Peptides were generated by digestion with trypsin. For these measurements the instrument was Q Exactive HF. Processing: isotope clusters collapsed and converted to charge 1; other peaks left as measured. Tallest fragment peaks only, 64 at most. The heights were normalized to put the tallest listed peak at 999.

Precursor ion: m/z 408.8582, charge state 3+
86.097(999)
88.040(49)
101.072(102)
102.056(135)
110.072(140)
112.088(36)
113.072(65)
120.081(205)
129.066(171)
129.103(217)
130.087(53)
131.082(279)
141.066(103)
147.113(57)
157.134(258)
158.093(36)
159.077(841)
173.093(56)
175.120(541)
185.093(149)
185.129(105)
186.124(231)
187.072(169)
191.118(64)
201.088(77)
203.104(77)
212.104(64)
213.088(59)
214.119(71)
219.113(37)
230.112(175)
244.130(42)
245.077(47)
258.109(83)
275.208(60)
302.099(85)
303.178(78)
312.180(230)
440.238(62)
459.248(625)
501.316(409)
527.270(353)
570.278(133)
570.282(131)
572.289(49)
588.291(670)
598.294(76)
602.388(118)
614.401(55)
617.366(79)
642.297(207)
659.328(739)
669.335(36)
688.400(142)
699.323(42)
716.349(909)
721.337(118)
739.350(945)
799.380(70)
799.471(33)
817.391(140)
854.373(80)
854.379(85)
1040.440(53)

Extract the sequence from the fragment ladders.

The neutral mass calculated from the precursor m/z 408.8582 and charge 3+ is 1223.553 Da.

For the y series, read from the C-terminus and start from water plus a proton (19.018):
y1 175.120: +156.102 = R
y2 303.178: +128.058 = Q
y3 440.238: +137.060 = H
y4 527.270: +87.032 = S
y5 642.297: +115.027 = D
y6 739.350: +97.053 = P
y7 854.373: +115.023 = D
y? 1040.440: +186.067 = maybe W, or A + D, or E + G; order not shown
Final y -> MH+: 184.12 = maybe A + L/I; order not shown

Result: <184.12><186.067>DPDSHQR, incomplete where a mass is shown.

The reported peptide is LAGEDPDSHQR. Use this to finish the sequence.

184.12 Da is LA, whose residues add up to 184.121.
186.067 Da is GE, whose residues add up to 186.064.
The whole peptide comes to 1223.553 Da, against 1223.553 measured.

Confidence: high, 99%
Interpreted peaks:
ion	m/z
imm. L/I	86.10
imm. D	88.04
imm. Q	101.07
imm. E	102.06
imm. H	110.07
imm. R-NH3	112.09
a2	157.13
y1-NH3	158.09
y1	175.12
b2	185.13
AGE internal	258.11
GED internal	302.10
y2	303.18
y3	440.24
y4	527.27
y5	642.30
y6-H2O	721.34
y6	739.35
y7	854.37
y9	1040.44